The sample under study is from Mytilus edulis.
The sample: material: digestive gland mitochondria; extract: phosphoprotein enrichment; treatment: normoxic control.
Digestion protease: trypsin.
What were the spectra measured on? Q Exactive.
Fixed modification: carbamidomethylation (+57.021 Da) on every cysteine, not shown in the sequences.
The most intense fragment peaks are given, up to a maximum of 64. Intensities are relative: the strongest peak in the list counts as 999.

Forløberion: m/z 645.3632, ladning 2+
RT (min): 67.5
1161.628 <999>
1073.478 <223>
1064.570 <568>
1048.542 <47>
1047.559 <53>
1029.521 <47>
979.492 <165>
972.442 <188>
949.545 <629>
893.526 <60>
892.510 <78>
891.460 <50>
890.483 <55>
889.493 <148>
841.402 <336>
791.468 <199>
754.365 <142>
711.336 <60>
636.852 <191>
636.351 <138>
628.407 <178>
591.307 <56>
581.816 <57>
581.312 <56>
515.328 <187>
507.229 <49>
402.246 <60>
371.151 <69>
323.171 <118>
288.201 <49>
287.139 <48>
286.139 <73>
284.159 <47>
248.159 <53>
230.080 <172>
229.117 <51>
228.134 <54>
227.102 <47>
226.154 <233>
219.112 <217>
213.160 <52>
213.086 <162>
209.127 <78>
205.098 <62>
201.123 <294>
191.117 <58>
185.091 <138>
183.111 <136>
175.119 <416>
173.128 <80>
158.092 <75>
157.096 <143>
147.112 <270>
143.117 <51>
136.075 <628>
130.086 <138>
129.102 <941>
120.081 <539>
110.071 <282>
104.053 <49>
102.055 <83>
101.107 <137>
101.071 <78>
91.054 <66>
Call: KPDGTYIINLR
Certainty: very high, 99%
Alternatives: none found
Modified residues: none
Chemical formula: C58H96N16O17
Theoretical neutral mass: 1288.7139 Da
Precursor mass error: -1.6 ppm
Intensity explained: 49%
Bond coverage: 10 of 10
Protein match: Small ribosomal subunit protein uS2 (MEDL_14348, A0A8S3QVR3)
Position in protein: 9-19
Taxon: Mytilus edulis
Order not fixed by the main ion series: none
Explained peaks: a1 at 101.11; imm. Y at 136.08; y1-NH3 at 158.09; y1 at 175.12; PD-CO internal at 185.09; b2-NH3 at 209.13; PD internal at 213.09; b2 at 226.15; IN internal at 228.13; y2 at 288.20; b3-H2O at 323.17; y3 at 402.25; y4 at 515.33; y10(2+) at 581.31; y10(2+) iso1 at 581.82; y5 at 628.41; prec-H2O(2+) at 636.35; prec-NH3(2+) at 636.85; y6 at 791.47; y7 at 892.51; y8 at 949.55; y9-NH3 at 1047.56; y9 at 1064.57; y10 at 1161.63